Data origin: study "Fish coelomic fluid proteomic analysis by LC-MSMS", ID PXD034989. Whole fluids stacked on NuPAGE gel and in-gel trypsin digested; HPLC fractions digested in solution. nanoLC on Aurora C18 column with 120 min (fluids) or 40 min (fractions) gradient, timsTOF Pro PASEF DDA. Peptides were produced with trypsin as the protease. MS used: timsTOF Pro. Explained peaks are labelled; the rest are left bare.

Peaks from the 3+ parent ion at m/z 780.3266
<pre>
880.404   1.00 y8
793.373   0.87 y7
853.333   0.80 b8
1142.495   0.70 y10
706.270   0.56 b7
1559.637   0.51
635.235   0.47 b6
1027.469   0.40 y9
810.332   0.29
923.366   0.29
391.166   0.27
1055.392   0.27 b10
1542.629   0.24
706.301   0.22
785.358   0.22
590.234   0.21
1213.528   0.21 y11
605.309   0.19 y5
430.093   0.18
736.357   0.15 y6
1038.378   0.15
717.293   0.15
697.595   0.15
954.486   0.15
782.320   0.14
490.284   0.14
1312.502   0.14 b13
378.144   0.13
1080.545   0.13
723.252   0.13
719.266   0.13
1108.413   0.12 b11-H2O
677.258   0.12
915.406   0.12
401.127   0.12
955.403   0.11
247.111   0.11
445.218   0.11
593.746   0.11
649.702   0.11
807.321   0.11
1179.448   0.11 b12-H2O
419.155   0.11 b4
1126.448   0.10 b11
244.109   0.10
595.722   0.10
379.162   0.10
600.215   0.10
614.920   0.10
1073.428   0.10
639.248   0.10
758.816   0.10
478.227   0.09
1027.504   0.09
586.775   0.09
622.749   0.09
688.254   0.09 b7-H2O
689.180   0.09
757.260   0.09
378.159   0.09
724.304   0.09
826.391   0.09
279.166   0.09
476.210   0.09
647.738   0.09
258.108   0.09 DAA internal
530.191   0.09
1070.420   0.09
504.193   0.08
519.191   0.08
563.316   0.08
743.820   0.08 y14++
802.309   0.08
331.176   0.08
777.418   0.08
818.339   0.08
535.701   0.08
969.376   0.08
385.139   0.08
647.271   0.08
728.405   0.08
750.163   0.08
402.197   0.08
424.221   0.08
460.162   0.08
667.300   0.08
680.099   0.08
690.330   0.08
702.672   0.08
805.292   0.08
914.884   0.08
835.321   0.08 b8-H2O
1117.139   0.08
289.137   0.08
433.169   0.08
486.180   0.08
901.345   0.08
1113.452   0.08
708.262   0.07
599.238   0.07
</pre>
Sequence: DM[Oxidation]GVTDAFSDAADFSGMTEEVK
Confidence in the match: high, 99%
Close rivals: nothing close
Modifications: oxidation on M2
Formula: C97H147N23O40S2
Mass error: -1.6 ppm
Backbone bonds with an ion: 12 of 21
Observed mass: 2337.958 Da
Residues whose order the peaks leave open: D1-V4, T5-D6, S9-D10, T18-K22